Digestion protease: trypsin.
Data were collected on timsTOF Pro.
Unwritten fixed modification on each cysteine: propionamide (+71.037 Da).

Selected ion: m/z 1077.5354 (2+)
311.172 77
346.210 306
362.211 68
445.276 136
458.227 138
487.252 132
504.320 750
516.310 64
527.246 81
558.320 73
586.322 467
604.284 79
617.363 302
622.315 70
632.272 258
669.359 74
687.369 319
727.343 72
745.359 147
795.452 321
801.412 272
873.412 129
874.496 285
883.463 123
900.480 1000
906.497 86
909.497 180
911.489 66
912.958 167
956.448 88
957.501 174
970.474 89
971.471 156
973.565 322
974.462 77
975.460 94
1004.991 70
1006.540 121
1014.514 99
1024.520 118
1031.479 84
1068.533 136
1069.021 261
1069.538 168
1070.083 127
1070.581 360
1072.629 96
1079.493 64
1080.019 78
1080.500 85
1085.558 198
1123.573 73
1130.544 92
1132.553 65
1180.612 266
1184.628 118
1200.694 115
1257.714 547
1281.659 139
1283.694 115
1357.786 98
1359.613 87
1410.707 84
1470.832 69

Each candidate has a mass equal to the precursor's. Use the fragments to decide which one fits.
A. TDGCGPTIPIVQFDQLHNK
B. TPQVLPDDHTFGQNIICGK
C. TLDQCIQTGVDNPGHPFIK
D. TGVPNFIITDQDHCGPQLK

TLDQCIQTGVDNPGHPFIK, choice C.

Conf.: 99%
Peak identities: {"y4+": 504.32, "y7+": 795.45, "y11+": 1180.61, "precursor-NH3++": 1069.02, "b5+": 632.27, "y8+": 909.50, "y16++": 912.96, "b6+": 745.36, "y12+": 1281.66, "b4+": 458.23, "precursor-H2O++": 1068.53, "b7+": 873.41, "y9+": 1024.52, "b8+ isotope": 975.46, "b10+": 1130.54, "y17++": 970.47, "b8-H2O+": 956.45, "b12+": 1359.61, "b9+": 1031.48, "b8+": 974.46, "y10+": 1123.57, "b6-H2O+": 727.34}